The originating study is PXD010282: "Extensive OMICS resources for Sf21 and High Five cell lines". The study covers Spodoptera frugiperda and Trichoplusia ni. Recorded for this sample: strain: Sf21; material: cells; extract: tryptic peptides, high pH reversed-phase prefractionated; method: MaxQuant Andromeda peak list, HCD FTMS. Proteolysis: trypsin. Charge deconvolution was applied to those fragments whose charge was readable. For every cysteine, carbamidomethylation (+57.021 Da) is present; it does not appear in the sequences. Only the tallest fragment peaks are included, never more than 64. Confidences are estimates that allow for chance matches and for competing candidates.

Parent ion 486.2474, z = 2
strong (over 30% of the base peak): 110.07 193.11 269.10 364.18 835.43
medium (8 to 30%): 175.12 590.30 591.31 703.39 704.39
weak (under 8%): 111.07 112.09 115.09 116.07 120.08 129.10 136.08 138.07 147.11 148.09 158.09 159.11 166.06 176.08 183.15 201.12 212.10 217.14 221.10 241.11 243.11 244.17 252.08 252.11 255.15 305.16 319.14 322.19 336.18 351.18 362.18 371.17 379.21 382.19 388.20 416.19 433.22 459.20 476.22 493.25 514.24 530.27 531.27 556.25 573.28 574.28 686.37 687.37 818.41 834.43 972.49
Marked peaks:
110.07: imm(H)
112.09: imm(R-NH3)
120.08: imm(F)
158.09: y1-NH3
175.12: y1
212.10: internal PN
241.11: a2
269.10: b2
305.16: y2-NH3
319.14: internal NGF
322.19: y2
362.18: y3-NH3
364.18: b3-H2O
379.21: y3
382.19: b3
416.19: internal PNGF
476.22: y4-NH3
493.25: y4
573.28: y5-NH3
590.30: y5
703.39: y6
834.43: y7
Sequences that fit:
  HMLPNGFR [99%]
Modifications: none; Elemental formula: C43H66N14O10S; Monoisotopic mass: 970.4807 Da; Matched intensity: 55%; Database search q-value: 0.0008; Residues whose order the peaks leave open: none